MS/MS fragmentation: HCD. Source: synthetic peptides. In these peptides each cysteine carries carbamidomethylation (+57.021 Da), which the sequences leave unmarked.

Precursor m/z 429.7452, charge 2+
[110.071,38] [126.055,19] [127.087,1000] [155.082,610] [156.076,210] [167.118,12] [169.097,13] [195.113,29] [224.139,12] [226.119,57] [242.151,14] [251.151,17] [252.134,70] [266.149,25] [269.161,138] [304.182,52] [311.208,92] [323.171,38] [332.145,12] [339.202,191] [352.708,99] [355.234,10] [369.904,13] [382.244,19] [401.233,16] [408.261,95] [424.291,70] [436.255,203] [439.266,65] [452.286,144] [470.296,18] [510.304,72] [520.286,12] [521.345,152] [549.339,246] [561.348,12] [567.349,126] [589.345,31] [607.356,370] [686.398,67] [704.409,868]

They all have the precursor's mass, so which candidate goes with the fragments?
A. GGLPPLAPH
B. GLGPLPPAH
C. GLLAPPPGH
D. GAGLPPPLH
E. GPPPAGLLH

E (GPPPAGLLH).

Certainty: firm, 99%
Fragment assignments:
Imm-H: 110.071
a2: 127.087
b2: 155.082
y1: 156.076
int(PP-CO): 167.118
int(PA): 169.097
int(PP): 195.113
a3: 224.139
int(PAG): 226.119
int(AGL): 242.151
y2-H2O: 251.151
b3: 252.134
int(PPA): 266.149
y2: 269.161
y6++: 304.182
int(PPAG): 323.171
int(PAGL): 339.202
y7++: 352.708
int(AGLL): 355.234
y3: 382.244
y8++: 401.233
int(PPAGL): 436.255
y4: 439.266
int(PAGLL): 452.286
y5: 510.304
int(PPAGLL): 549.339
y6: 607.356
y7: 704.409